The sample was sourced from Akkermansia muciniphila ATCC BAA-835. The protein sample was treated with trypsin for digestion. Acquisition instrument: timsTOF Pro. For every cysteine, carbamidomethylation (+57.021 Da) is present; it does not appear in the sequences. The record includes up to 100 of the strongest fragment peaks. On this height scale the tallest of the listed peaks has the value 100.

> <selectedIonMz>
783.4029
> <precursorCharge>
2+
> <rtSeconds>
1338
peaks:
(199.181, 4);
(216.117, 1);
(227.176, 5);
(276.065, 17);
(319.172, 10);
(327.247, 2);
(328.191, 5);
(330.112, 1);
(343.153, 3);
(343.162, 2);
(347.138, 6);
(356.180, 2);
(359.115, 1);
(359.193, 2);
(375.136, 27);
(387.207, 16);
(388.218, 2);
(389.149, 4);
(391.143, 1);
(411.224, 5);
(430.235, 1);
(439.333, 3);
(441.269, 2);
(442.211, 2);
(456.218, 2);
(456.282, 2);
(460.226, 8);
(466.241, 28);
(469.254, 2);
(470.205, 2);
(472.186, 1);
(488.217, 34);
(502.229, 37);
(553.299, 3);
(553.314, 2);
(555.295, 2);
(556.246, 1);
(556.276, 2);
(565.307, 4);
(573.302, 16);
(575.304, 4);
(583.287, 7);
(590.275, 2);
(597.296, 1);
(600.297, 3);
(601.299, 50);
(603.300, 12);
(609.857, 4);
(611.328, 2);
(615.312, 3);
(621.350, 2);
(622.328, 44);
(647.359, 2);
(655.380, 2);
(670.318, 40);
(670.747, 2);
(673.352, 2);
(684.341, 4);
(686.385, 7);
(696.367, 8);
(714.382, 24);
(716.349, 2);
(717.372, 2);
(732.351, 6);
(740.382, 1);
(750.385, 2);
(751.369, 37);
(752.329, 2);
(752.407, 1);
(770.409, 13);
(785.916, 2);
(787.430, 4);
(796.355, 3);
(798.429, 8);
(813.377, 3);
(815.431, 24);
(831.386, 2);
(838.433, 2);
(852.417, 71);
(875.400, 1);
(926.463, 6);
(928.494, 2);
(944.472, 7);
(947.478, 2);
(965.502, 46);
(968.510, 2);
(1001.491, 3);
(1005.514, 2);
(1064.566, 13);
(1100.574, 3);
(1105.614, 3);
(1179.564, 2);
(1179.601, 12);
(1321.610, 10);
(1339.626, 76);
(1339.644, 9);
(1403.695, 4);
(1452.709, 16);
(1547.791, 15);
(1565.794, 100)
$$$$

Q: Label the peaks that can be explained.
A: precursor at 1565.794, y12 at 1339.626, y8 at 852.417, b5 at 601.299, y9 at 965.502, y6 at 622.328, y12(2+) at 670.318, b4 at 502.229, y7 at 751.369, int. ICDV at 488.217, y4 at 466.241, b7 at 815.431, b6 at 714.382, int. CD at 276.065, b3 at 387.207, y13 at 1452.709, a5 at 573.302, y10 at 1064.566, y11 at 1179.601, y3 at 319.172, y12-H2O at 1321.610, b6-H2O at 696.367, b5-H2O at 583.287, a6 at 686.385, b8 at 944.472, b8-H2O at 926.463, b2 at 227.176, int. ICD at 389.149, y5 at 565.307, a7 at 787.430, a2 at 199.181, b9 at 1001.491

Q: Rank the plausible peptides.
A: LICDVLTEGVFGSR
Match probability: 0.99

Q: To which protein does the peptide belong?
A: Pyruvate kinase (Amuc_0431, B2UNF7), residues 146 to 159.

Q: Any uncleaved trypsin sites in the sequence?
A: No missed cleavages.

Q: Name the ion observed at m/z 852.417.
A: m/z 852.417 is labelled y8, which refers to the last 8 residues (TEGVFGSR), charge 1+.

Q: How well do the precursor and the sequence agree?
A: The error is -0.4 ppm relative to the theoretical m/z of 783.4032.